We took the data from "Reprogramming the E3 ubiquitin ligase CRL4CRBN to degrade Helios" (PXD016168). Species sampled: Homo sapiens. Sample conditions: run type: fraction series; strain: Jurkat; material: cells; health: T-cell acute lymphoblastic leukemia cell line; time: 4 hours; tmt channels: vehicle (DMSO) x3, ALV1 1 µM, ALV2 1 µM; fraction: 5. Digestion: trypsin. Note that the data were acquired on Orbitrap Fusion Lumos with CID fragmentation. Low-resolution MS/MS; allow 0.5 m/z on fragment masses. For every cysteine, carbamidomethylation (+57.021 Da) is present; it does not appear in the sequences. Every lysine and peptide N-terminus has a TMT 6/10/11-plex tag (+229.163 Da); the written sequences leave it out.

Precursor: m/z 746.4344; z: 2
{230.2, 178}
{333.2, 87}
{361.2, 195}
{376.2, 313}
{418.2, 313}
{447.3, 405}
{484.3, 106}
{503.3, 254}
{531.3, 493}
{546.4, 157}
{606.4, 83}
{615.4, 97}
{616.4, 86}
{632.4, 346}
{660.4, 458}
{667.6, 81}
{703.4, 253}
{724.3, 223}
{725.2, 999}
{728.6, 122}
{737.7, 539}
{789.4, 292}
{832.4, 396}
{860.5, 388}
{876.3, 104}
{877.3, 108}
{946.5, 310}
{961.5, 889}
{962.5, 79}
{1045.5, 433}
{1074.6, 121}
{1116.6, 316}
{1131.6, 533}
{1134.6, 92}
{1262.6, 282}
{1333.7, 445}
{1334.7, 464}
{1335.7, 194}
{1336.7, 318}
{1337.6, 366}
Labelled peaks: 376.2 y1 +K, 447.3 y2 +A, 546.4 y3 +V, 660.4 y4 +N, 789.4 y5 +E, 860.5 y6 +A, 961.5 y7 +T, 1074.6 y8 +I, 1131.6 y9 +G, 361.2 b1 +M, 418.2 b2 +G, 531.3 b3 +I, 632.4 b4 +T, 703.4 b5 +A, 832.4 b6 +E, 946.5 b7 +N, 1045.5 b8 +V, 1116.6 b9 +A, 333.2 a1, 503.3 a3, 737.7 precursor-H2O++, 962.5 y7 M+1
Plausible peptides:
1. MGITAENVAK (99%)
Chemical formula: C59[13C]8H116N14[15N]2O19S | Calculated mass: 1490.8532 Da | Precursor error: +0.7 ppm | Cleavages seen: 9 of 9 | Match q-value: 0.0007 | From protein: Acetyl-CoA acetyltransferase, cytosolic (ACAT2, Q9BWD1) | Residues: 160-169 | Organism: Homo sapiens | Specificity: one end was not made by the enzyme | Stretches of unproven order: none